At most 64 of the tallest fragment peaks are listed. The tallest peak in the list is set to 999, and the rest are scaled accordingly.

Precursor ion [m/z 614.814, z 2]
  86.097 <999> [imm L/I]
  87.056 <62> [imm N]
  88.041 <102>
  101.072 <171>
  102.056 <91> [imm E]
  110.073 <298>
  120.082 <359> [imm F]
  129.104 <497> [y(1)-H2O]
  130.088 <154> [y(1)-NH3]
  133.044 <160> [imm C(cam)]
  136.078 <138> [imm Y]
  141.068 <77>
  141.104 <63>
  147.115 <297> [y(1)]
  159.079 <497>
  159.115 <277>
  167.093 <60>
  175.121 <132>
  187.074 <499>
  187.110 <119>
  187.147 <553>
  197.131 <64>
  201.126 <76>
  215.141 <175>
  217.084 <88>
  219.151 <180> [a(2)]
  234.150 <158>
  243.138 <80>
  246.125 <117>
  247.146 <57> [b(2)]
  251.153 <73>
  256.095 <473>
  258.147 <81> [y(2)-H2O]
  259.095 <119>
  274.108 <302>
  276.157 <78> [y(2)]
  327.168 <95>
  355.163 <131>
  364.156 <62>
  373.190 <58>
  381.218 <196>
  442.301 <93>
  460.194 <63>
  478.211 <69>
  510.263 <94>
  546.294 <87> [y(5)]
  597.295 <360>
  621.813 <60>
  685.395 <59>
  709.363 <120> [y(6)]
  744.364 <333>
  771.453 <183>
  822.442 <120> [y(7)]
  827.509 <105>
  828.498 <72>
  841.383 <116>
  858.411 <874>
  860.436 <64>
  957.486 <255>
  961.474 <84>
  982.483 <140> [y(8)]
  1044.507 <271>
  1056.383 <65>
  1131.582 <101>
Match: VFC(cam)LYGNVEK (0.95)
Modifications: carbamidomethylation on C3
Elemental formula: C56H85N13O16S
Cleavages seen: 6 of 9
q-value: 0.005
Measured neutral mass: 1227.613 Da
Order not shown by the fragments: V1-F2, G6-V8

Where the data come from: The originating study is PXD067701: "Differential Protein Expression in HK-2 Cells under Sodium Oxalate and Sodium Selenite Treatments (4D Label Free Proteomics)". The sample originates from Homo sapiens. Urea lysis, FASP trypsin digestion; nanoLC (EASY nLC 1200, 30 cm C18, 150 min gradient) on Q Exactive HF-X, data-dependent acquisition, HCD top 60. The sample: strain: HK-2; material: cells. Digested with trypsin. Precursor fragmentation: HCD.